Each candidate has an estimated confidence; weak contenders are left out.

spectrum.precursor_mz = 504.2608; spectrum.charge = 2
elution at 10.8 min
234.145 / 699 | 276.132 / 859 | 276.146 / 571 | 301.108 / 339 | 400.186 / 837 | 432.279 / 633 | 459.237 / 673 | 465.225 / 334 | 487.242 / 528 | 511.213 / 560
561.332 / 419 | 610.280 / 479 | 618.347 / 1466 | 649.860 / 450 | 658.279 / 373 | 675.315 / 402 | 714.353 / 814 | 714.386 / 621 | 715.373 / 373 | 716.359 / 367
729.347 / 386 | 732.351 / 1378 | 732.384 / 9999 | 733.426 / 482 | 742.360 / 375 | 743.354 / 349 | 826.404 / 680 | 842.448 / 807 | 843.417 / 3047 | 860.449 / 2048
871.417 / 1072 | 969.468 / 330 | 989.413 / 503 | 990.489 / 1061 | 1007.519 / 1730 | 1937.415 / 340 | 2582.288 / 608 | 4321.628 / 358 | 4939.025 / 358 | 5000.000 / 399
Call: FQNGEVVSK (prob. 99%)
Modifications: none | Molecular formula: C44H70N12O15 | Mass error: -1.3 ppm | Explained intensity: 64% | Neutral mass: 1006.507 Da | Cleavage: one end was not made by the enzyme | Order not fixed by the main ion series: S8-K9
Annotated peaks: 234.145 y2+, 276.132 b2+, 400.186 internal NGEV, 432.279 y4+, 561.332 y5+, 618.347 y6+, 658.279 b6-NH3+, 675.315 b6+, 714.386 y7-H2O+, 715.373 y7-NH3+, 732.384 y7+, 842.448 y8-H2O+, 843.417 y8-NH3+, 860.449 y8+, 1007.519 p+

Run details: The sample was digested using trypsin. Instrument and fragmentation method: autoflex, CID.